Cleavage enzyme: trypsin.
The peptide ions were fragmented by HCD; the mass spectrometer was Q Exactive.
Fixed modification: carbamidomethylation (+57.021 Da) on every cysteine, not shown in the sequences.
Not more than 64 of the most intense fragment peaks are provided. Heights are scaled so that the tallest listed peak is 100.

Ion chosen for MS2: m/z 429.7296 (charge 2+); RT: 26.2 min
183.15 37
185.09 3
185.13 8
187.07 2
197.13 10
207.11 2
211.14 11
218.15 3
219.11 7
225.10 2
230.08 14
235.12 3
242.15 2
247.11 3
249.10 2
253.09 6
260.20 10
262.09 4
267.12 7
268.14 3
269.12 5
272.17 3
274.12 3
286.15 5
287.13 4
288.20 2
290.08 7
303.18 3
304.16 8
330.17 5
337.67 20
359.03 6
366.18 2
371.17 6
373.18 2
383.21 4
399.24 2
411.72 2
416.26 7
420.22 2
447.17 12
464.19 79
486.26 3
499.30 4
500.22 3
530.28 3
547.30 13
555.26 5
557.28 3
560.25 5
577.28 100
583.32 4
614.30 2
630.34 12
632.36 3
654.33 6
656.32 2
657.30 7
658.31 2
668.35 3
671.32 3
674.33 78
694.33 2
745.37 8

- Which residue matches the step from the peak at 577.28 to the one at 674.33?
  The residue mass of proline (P) is 97.05, which matches the gap of 97.05.

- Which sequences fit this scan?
  LAPLCER 0.99

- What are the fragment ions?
    183.15 internal PL-CO
  185.13 b2+
  211.14 internal PL
  262.09 internal CE-CO
  274.12 internal LC
  286.15 y2-H2O+
  287.13 y2-NH3+
  290.08 internal CE
  304.16 y2+
  337.67 y5++
  371.17 internal PLC
  373.18 y6++
  447.17 y3-NH3+
  464.19 y3+
  500.22 internal PLCE
  560.25 y4-NH3+
  577.28 y4+
  656.32 y5-H2O+
  657.30 y5-NH3+
  674.33 y5+
  745.37 y6+